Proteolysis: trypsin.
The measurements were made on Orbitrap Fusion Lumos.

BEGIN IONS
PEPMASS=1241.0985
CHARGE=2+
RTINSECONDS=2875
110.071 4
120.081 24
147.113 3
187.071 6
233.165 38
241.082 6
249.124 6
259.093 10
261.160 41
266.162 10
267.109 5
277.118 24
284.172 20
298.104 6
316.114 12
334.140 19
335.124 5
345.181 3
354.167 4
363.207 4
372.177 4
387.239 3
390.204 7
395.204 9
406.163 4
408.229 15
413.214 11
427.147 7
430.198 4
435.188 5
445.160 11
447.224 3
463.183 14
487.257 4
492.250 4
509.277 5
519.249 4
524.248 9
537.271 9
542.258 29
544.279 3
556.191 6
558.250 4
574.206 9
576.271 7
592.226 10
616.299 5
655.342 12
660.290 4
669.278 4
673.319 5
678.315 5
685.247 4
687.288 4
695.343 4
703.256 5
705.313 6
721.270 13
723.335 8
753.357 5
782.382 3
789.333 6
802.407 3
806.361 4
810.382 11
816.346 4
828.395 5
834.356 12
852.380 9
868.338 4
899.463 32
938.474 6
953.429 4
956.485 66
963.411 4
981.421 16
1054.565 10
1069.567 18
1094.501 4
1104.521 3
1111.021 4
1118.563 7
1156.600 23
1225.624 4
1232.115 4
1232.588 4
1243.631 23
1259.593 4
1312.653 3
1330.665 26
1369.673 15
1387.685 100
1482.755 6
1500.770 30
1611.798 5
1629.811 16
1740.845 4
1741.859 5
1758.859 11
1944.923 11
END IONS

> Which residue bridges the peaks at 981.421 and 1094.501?
The gap comes to 113.080. The residue that fits is leucine or isoleucine (L/I), residue mass 113.084.

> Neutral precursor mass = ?
2480.182 Da, from (m/z − 1.00728) × 2.

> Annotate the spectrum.
ion	m/z
y1 +K	147.113
y2 +H	284.172
y3 +E	413.214
y4 +E	542.258
y5 +I	655.342
y6 +F	802.407
y7 +P	899.463
y8 +G	956.485
y9 +L	1069.567
y10 +S	1156.600
y11 +S	1243.631
y12 +S	1330.665
y13 +G	1387.685
y14 +I	1500.770
y15 +E	1629.811
y16 +E	1758.859
y18 +GE	1944.923
y20 2+ +FE	1111.021
b2 +FI	261.160
b3 +F	408.229
b4 +E	537.271
b6 +GE	723.335
b7 +E	852.380
b8 +E	981.421
b9 +I	1094.501
y2-H2O	266.162
y3-H2O	395.204
y4-H2O	524.248
y8-H2O	938.474
y11-H2O	1225.624
y12-H2O	1312.653
y13-H2O	1369.673
y14-H2O	1482.755
y15-H2O	1611.798
y16-H2O	1740.845
b8-H2O	963.411
a2	233.165
a4	509.277
a6	695.343
a8	953.429
parent-NH3 2+	1232.588
internal-EG	187.071
internal-EE-H2O	241.082
internal-FE-CO	249.124
internal-EE	259.093
internal-EH	267.109
internal-FE	277.118
internal-EGE-H2O	298.104
internal-EGE	316.114
internal-FEG	334.140
internal-EEI-H2O	354.167
internal-EEI	372.177
internal-IFE	390.204
internal-EGEE	445.160
internal-IFEG	447.224
internal-FEGE	463.183
internal-PFIE	487.257
internal-FIEE	519.249
internal-PFIEE	616.299
internal-PFIEEH	753.357
Imm-H	110.071
Imm-F	120.081
y16-H2O 13C	1741.859

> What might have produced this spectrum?
FIFEGEEEIGSSSLGPFIEEHK, secure

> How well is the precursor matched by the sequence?
Computed m/z 1241.0946, giving +3.1 ppm error.

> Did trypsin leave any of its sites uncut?
Missed cleavages: none.

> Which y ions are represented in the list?
y1, y2, y3, y4, y5, y6, y7, y8, y9, y10, y11, y12, y13, y14, y15, y16, y18 and y20.

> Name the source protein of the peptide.
M20/M25/M40 family peptidase (PIOMA14_I_1925, A0A0T7AN73), residues 146 to 167; it is shared, with other genes numbering 6.